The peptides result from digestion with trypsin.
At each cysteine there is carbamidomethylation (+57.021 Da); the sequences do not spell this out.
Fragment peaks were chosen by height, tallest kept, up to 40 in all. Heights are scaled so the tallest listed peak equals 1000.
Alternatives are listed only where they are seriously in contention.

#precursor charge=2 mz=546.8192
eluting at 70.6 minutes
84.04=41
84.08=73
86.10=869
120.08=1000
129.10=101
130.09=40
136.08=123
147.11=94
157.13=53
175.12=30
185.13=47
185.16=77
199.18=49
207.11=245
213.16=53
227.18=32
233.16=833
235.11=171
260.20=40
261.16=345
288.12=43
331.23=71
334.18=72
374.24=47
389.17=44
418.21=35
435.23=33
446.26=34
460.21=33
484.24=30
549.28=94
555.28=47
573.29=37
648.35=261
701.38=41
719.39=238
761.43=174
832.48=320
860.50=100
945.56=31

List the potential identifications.
FLLATTDALK, probability 99%

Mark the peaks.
{"y1": 147.11, "y2": 260.20, "y3": 331.23, "y4": 446.26, "y6": 648.35, "y7": 719.39, "y8": 832.48, "y9": 945.56, "b2": 261.16, "b3": 374.24, "y1-H2O": 129.10, "y1-NH3": 130.09, "y7-H2O": 701.38, "a2": 233.16, "internal LA-CO": 157.13, "internal LA": 185.13, "internal LL-CO": 199.18, "internal LL": 227.18, "internal TDA": 288.12, "internal ATTD": 389.17, "K-NH3 immonium": 84.08, "L/I immonium": 86.10, "F immonium": 120.08}

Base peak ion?
mz=120.08; ion=F immonium; description=the immonium ion of phenylalanine

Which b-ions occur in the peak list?
b2 and b3.

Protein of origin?
DNA polymerase III subunit gamma/tau (dnaX, A0AB36S1S1, Helicobacter pylori), residues 150 to 159; the same sequence is also encoded elsewhere (other genes: 2).

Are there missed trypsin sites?
The peptide contains none.